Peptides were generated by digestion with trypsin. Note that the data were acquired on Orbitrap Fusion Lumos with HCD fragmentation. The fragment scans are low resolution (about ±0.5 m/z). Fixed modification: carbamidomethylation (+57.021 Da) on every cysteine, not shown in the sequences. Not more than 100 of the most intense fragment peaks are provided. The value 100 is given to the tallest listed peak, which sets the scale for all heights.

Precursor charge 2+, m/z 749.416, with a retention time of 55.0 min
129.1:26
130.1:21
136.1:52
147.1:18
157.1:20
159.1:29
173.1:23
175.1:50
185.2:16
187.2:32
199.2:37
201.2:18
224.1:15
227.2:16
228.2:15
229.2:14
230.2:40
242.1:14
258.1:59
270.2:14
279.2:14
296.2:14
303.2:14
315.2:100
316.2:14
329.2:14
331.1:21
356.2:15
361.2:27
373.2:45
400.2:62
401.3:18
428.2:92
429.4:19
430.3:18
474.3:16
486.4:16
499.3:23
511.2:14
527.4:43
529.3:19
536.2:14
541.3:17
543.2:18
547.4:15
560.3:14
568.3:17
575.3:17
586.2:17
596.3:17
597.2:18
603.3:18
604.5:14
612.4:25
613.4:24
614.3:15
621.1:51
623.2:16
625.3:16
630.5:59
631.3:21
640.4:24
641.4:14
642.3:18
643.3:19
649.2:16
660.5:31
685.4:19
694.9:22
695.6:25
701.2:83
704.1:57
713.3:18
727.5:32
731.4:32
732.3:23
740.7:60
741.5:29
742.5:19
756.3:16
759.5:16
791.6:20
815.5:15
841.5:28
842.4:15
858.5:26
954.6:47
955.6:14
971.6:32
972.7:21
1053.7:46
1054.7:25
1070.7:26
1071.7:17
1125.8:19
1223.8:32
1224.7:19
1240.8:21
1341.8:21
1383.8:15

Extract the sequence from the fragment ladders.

Charge 2+ and m/z 749.416 put the neutral mass of the precursor at 1496.817 Da.

y fragments, read from the C-terminus, starting with one water and one proton (19.018):
y1 175.1: +156.1 = R
y3 373.2: +198.1 = a mass that would fit P + T, or V + V
y4 529.3: +156.1 = R
y5 630.5: +101.2 = T
y6 759.5: +129.0 = E
y7 858.5: +99.0 = V
y8 971.6: +113.1 = L/I
y9 1070.7: +99.1 = V
y11 1240.8: +170.1 = a mass that would fit A + V, or G + L/I
From: last y ion; to: whole peptide (MH+); difference: 257.0 = a mass that would fit A + W, or C(+57.02) + P, or E + K/Q, or R + T

Reading the b ions from the N-terminus, with a proton (1.007) as the start:
b2 258.1: +257.1 = a mass that would fit A + W, or C(+57.02) + P, or E + K/Q, or R + T
b3 315.2: +57.1 = G
b4 428.2: +113.0 = L/I
b5 527.4: +99.2 = V
b6 640.4: +113.0 = L/I
b(n) 1125.8: +485.4 = a gap (residues unknown)
From the last b ion to the whole peptide (MH+, less water): 354.0 = a gap (residues unknown)

From these steps alone: [257.1 Da]GLVLVETR[198.1 Da]R. Read L as L or I.

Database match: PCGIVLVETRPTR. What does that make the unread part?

257.1 Da is PC(+57.02), whose residues add up to 257.083.
198.1 Da is PT, whose residues add up to 198.100.
Peptide mass: 1496.813 Da (calculated).

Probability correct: 99%
Identified fragments:
y1	175.1
a2	230.2
b2	258.1
b3	315.2
y3	373.2
a4	400.2
b4	428.2
b4+i	429.4
y8^2	486.4
a5	499.3
b5	527.4
y4	529.3
y11^2	621.1
y5	630.5
y5+i	631.3
b6	640.4
y12^2	701.2
p-18^2	740.7
y6	759.5
y7-17	841.5
y7-17+i	842.4
y7	858.5
y8-17	954.6
y8-17+i	955.6
y8	971.6
y8+i	972.7
y9-17	1053.7
y9-17+i	1054.7
y9	1070.7
y9+i	1071.7
b10	1125.8
y11-17	1223.8
y11-17+i	1224.7
y11	1240.8
y12-17	1383.8